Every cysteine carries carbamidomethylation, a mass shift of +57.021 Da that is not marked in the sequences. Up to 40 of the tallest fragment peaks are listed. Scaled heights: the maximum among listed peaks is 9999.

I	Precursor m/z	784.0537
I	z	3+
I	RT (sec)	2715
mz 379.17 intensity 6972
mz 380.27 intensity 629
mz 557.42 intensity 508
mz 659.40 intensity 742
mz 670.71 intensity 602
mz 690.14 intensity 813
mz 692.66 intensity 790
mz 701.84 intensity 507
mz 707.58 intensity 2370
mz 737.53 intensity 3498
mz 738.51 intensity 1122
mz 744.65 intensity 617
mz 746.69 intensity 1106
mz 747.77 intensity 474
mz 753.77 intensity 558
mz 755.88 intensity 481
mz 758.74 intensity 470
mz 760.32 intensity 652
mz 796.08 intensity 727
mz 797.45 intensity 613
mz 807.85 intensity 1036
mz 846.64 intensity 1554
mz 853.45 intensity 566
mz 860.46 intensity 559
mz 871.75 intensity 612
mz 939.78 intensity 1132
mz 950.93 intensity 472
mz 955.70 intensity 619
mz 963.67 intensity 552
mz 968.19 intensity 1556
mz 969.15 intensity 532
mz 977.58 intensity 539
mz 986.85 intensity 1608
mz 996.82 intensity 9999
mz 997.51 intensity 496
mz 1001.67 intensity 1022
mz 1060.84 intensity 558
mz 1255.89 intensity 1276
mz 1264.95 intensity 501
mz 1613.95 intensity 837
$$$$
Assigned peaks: 996.82: y18++, 379.17: y3, 737.53: y7, 986.85: b18++, 968.19: y17++, 846.64: y15++, 939.78: y16++, 738.51: y7 isotope, 746.69: y13++, 807.85: b14++, 1613.95: b14, 690.14: y12++, 659.40: b6, 796.08: y14++, 760.32: b7, 380.27: y3 isotope, 955.70: b9-NH3, 1060.84: y19++, 977.58: b18-H2O++
Best candidate: TEKGGWTVIQNRQDGSVDFGR
Estimated probability: 0.99
PTMs: none; Mass error: -2.9 ppm; Intensity explained: 71%; Neutral mass: 2349.139 Da

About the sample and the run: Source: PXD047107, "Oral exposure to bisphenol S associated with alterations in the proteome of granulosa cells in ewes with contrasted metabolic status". Organism(s): Ovis aries. Sample conditions: strain: Ile-de-France; material: granulosa cells from preovulatory follicles; fraction: gel band 2. Proteolytic enzyme: trypsin. Source instrument: LTQ Orbitrap Velos. MS2 resolution: low (0.5 m/z tolerance).